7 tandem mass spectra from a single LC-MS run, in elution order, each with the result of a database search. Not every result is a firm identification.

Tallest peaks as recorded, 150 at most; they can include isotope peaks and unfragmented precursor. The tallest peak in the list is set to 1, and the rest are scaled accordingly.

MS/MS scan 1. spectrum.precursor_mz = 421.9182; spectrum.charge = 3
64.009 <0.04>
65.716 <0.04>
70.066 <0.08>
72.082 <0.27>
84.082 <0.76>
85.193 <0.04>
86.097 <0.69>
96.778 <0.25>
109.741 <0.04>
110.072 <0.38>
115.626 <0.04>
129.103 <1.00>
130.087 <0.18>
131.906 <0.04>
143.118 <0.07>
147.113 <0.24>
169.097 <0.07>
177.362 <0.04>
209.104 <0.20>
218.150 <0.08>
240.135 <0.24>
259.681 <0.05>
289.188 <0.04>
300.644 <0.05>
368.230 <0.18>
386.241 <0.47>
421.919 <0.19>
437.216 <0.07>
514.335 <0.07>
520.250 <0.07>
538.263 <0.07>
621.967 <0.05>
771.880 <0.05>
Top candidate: HAVETIVKPAAK
ID confidence: 99%
Next best: none close
Monoisotopic mass: 1262.7347 Da
Measured neutral mass: 1262.733 Da
Order not fixed by the main ion series: H1-A2, V3-E4, I6-V7
Labelled peaks:
70.066: imm. P
72.082: imm. V
84.082: imm. K-NH3
86.097: imm. L/I
110.072: imm. H
129.103: y(1)-H2O
130.087: y(1)-NH3
147.113: y(1)
169.097: int(PA)
209.104: b(2)
218.150: y(2)
240.135: int(PAA)
289.188: y(3)
368.230: y(4)-H2O
386.241: y(4)
421.919: prec+++
437.216: b(4)
514.335: y(5)
520.250: b(5)-H2O
538.263: b(5)

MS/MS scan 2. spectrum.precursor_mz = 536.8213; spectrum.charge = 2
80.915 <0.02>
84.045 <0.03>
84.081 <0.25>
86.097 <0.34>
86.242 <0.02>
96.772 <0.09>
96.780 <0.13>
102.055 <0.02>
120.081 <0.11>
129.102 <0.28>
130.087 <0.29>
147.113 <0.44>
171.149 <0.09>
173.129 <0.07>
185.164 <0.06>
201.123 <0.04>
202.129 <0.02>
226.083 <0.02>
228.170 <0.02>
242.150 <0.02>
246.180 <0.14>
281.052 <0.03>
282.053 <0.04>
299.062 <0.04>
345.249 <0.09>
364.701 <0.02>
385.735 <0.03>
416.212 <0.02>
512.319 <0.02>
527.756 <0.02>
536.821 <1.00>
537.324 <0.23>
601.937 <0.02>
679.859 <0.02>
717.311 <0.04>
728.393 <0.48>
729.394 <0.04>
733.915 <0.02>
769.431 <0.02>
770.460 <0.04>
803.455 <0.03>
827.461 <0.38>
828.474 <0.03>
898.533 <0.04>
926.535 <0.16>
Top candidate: LREITDVVK
ID confidence: 99%
Next best: none close
Monoisotopic mass: 1071.6288 Da
Measured neutral mass: 1071.628 Da
Order not fixed by the main ion series: L1-R2, E3-I4, T5-D6
Labelled peaks:
84.045: imm. E-H2O
84.081: imm. K-NH3
86.097: imm. L/I
102.055: imm. E
129.102: y(1)-H2O
130.087: y(1)-NH3
147.113: y(1)
228.170: y(2)-H2O
246.180: y(2)
345.249: y(3)
364.701: b(6)++
512.319: b(4)
536.821: prec++
537.324: prec++ M+1
728.393: b(6)
729.394: b(6) M+1
803.455: y(7)
827.461: b(7)
898.533: a(8)
926.535: b(8)

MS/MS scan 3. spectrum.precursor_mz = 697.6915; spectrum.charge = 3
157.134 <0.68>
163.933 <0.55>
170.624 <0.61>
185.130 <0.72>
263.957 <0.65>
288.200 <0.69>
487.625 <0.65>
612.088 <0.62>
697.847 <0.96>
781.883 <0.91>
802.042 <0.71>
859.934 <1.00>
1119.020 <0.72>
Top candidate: LATSGVSAHPQHEVYPEIR
ID confidence: 60%
Next best: none of these (40%)
Measured neutral mass: 2090.053 Da
Labelled peaks:
157.134: a(2)
185.130: b(2)
288.200: y(2)
781.883: y(13)++
859.934: y(15)++

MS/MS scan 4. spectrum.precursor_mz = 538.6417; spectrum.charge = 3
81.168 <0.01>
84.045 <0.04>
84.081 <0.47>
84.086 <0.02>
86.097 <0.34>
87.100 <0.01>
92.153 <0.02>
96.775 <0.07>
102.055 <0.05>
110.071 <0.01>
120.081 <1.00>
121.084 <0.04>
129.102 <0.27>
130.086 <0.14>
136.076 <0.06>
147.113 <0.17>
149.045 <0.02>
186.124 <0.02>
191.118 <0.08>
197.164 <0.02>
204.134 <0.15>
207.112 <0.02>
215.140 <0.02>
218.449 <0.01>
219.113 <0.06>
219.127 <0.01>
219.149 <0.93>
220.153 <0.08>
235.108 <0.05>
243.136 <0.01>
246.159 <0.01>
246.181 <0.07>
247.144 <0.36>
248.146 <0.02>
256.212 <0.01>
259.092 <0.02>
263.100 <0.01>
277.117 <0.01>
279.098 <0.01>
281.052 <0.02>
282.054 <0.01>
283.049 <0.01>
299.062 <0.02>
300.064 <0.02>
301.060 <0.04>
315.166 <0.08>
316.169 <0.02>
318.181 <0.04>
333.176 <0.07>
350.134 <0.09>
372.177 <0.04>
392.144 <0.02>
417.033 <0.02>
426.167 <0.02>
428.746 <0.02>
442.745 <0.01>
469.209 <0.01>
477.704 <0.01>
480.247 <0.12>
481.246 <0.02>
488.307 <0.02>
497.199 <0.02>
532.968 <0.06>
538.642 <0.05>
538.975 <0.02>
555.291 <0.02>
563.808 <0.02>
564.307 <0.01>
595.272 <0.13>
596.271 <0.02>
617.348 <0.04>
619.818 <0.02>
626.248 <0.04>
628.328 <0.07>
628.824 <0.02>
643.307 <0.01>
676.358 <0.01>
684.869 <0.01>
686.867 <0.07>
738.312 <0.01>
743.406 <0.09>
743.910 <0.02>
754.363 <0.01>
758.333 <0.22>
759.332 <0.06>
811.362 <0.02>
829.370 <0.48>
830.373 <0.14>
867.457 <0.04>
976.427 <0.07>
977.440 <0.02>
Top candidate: KLERDELIEELVK
ID confidence: 99%
Next best: none close
Monoisotopic mass: 1612.9036 Da
Measured neutral mass: 1612.903 Da
Order not fixed by the main ion series: E3-L7
Labelled peaks:
84.045: imm. E-H2O
84.081: imm. K-NH3
86.097: imm. L/I
87.100: imm. L/I M+1
102.055: imm. E
129.102: y(1)-H2O
130.086: y(1)-NH3
147.113: y(1)
246.181: y(2)
442.745: b(7)++
488.307: y(4)
532.968: prec-NH3+++
538.642: prec+++
538.975: prec+++ M+1
555.291: b(9)-NH3++
563.808: b(9)++
564.307: b(9)++ M+1
617.348: y(5)
619.818: b(10)-NH3++
628.328: b(10)++
628.824: b(10)++ M+1
676.358: b(11)-NH3++
684.869: b(11)++
686.867: y(11)++
743.406: y(12)++
743.910: y(12)++ M+1
754.363: b(6)-NH3
867.457: b(7)-NH3
Probably co-isolated: VFAYDFEGK (2+, m/z 538.26): y(2) 204.134, b(2) 247.144, b(3) 318.181, y(3) 333.176, y(4) 480.247, b(4) 481.246, y(5) 595.272, b(5) 596.271, y(6) 758.333, y(7) 829.370

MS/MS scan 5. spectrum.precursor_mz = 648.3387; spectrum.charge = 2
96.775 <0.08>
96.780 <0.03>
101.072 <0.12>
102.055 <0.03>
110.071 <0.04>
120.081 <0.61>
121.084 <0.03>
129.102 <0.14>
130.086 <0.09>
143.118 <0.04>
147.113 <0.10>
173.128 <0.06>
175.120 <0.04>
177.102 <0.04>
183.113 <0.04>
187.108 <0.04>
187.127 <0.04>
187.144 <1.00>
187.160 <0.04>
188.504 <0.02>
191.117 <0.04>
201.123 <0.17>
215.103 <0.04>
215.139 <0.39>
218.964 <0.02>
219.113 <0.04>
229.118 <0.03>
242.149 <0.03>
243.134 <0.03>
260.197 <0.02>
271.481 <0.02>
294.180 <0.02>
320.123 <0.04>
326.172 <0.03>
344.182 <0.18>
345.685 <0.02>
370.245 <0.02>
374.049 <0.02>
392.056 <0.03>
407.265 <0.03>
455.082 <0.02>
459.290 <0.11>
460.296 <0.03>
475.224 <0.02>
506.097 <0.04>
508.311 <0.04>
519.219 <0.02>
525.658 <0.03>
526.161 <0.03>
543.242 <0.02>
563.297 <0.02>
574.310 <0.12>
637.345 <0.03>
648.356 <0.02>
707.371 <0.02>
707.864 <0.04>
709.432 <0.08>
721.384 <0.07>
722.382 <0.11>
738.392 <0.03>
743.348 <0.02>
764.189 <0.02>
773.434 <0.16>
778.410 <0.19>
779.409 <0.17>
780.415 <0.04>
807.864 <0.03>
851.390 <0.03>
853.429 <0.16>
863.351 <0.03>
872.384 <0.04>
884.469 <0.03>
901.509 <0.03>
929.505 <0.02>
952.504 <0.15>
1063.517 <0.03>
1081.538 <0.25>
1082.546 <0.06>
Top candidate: TLEVDTETLFK
ID confidence: 99%
Next best: none close
Monoisotopic mass: 1294.6656 Da
Measured neutral mass: 1294.663 Da
Order not fixed by the main ion series: T1-L2
Labelled peaks:
102.055: imm. E
120.081: imm. F
121.084: imm. F M+1
129.102: y(1)-H2O
130.086: y(1)-NH3
147.113: y(1)
187.108: int(VD-CO)
187.144: a(2)
201.123: int(EV-CO)
215.103: int(VD)
215.139: b(2)
229.118: int(EV)
243.134: int(LE)
294.180: y(2)
326.172: b(3)-H2O
344.182: b(3)
407.265: y(3)
508.311: y(4)
637.345: y(5)
721.384: y(6)-NH3
738.392: y(6)
853.429: y(7)
952.504: y(8)
1063.517: y(9)-H2O
1081.538: y(9)
1082.546: y(9) M+1

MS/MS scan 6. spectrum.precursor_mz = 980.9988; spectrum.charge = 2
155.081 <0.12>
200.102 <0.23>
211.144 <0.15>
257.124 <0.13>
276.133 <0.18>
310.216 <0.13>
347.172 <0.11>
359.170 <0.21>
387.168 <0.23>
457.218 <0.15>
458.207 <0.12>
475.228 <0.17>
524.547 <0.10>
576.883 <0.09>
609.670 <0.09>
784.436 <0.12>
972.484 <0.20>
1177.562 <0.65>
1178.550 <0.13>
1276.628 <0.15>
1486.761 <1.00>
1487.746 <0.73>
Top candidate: QAGFAPLVSTEGEDLDAIK
ID confidence: 90%
Next best: none close
Monoisotopic mass: 1959.9789 Da
Measured neutral mass: 1959.983 Da
Order not fixed by the main ion series: Q1-A2, F4-A5, P6-L7, S9-K19
Labelled peaks:
200.102: b(2)
211.144: int(PL)
257.124: b(3)
276.133: int(AGF)
347.172: int(AGFA)
387.168: b(4)-NH3
457.218: b(5)-H2O
458.207: b(5)-NH3
475.228: b(5)
784.436: b(8)
972.484: prec-NH3++
1177.562: y(11)
1276.628: y(12)
1486.761: y(14)

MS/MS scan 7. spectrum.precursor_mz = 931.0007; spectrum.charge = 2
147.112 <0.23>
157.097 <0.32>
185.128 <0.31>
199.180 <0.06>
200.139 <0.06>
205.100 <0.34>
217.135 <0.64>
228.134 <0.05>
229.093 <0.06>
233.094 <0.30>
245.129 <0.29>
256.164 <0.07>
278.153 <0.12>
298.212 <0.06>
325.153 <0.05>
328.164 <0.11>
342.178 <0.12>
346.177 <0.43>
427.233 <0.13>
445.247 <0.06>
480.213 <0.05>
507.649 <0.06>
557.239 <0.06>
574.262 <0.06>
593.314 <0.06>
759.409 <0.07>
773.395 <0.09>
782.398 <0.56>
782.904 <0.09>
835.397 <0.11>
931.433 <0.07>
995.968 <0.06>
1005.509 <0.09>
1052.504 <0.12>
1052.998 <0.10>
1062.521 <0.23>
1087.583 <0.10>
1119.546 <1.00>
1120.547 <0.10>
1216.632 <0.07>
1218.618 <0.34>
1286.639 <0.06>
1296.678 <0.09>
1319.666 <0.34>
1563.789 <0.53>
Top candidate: LAIPFTVGGGINQLSDMK
ID confidence: 99%
Next best: none close
Monoisotopic mass: 1859.9815 Da
Measured neutral mass: 1859.987 Da
Order not fixed by the main ion series: L1-A2, P4-F5, G10-I11, N12-L14, S15-D16
Labelled peaks:
147.112: y(1)
157.097: int(VG)
185.128: b(2)
200.139: int(IN-CO)
217.135: int(PF-CO)
228.134: int(IN)
245.129: int(PF)
278.153: y(2)
298.212: b(3)
328.164: int(PFT-H2O)
342.178: int(GGIN)
346.177: int(PFT)
445.247: int(PFTV)
480.213: y(4)
773.395: y(15)-H2O++
782.398: y(15)++
782.904: y(15)++ M+1
835.397: y(7)
1005.509: y(9)
1062.521: y(10)
1119.546: y(11)
1120.547: y(11) M+1
1218.618: y(12)
1319.666: y(13)
1563.789: y(15)

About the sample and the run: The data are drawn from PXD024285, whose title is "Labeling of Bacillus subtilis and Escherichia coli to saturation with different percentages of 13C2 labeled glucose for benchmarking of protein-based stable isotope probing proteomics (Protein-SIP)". Species in the dataset: Escherichia coli and Bacillus subtilis subsp. subtilis 6051-HGW. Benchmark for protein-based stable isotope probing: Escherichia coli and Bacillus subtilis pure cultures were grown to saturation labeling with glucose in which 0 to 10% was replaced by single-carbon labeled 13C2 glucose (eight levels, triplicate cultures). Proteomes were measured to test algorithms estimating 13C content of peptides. Recorded for this sample: strain: ATCC 6051; material: cells; medium: Bacillus minimal medium with glucose; treatment: glucose-2-13C labeling; dose: 0% 13C2 glucose (natural abundance). Peptides were generated by digestion with trypsin. Instrument: Q Exactive Plus, HCD.